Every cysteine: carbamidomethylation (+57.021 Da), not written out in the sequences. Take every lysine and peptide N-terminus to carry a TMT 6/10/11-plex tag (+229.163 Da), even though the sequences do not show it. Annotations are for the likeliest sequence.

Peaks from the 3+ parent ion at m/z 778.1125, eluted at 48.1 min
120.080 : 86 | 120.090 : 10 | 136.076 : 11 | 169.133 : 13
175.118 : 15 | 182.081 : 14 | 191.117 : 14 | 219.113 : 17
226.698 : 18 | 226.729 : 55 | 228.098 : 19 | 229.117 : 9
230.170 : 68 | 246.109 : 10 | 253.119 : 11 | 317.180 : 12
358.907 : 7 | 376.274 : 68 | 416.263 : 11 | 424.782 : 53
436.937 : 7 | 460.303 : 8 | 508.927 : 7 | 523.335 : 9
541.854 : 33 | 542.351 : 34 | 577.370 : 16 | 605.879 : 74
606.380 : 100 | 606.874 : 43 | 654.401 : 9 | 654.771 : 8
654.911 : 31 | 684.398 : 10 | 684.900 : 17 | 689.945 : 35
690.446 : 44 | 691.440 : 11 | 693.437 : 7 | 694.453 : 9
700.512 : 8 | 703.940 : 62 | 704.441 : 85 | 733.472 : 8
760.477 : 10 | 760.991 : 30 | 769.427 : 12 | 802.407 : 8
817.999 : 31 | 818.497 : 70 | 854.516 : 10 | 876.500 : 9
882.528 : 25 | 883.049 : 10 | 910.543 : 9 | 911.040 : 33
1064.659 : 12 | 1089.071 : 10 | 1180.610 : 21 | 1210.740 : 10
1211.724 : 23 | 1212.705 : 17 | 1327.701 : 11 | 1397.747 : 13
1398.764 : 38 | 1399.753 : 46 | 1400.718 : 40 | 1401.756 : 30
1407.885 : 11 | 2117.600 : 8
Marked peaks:
182.081: y1
253.119: y2
700.512: b2
541.854: b6^2
577.370: b7^2
1210.740: b8
605.879: b8^2
654.401: b9^2
703.940: b10^2
760.477: b11^2
817.999: b12^2
910.543: b15^2
1064.659: b6-H2O
120.080: imm. F
136.076: imm. Y
230.170: intact tag
542.351: b6^2 iso1
606.380: b8^2 iso1
606.874: b8^2 iso2
704.441: b10^2 iso1
ID: LKPIGDAGPVIDAGGIFAY (70%) / LKPLGDAGPVIDAGGIFAY (25%)

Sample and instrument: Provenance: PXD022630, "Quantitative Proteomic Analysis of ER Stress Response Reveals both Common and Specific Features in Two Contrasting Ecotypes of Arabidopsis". Biological source: Arabidopsis thaliana. Experimental condition: material: whole seedlings. The protease here was trypsin. Note that the data were acquired on Q Exactive with HCD fragmentation.